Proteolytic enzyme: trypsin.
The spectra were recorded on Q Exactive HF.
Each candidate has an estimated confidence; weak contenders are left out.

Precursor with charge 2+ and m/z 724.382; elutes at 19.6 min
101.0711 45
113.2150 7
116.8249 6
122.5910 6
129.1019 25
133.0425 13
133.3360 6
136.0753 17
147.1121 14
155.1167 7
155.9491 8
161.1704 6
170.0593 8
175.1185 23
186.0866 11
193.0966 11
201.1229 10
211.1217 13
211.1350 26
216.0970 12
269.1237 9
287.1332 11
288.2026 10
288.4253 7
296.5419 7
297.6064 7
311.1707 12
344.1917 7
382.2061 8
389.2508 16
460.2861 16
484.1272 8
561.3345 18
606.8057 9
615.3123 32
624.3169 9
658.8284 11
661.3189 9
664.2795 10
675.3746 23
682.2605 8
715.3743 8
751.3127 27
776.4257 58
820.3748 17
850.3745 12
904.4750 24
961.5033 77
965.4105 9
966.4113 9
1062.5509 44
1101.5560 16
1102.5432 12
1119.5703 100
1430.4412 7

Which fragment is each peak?
175.1185: y1 +R
288.2026: y2 +L
389.2508: y3 +T
460.2861: y4 +A
561.3345: y5 +T
675.3746: y6 +N
776.4257: y7 +T
904.4750: y8 +Q
961.5033: y9 +G
1062.5509: y10 +T
1119.5703: y11 +G
624.3169: y12++ +Q
201.1229: b2 +LS
1101.5560: y11-H2O
1102.5432: y11-NH3
615.3123: y12-H2O++
658.8284: y13-H2O++
311.1707: b3-H2O
715.3743: precursor-H2O++
186.0866: int. QG
216.0970: int. SQ
269.1237: int. QGT-H2O
287.1332: int. QGT
101.0711: Imm-Q

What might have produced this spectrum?
LSQGTGQTNTATLR
How sure: very strong
Also possible: nothing close

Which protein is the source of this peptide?
Conserved oligomeric Golgi complex subunit 5 (LOC116301452, A0A6P8II33, Actinia tenebrosa), residues 250 to 263.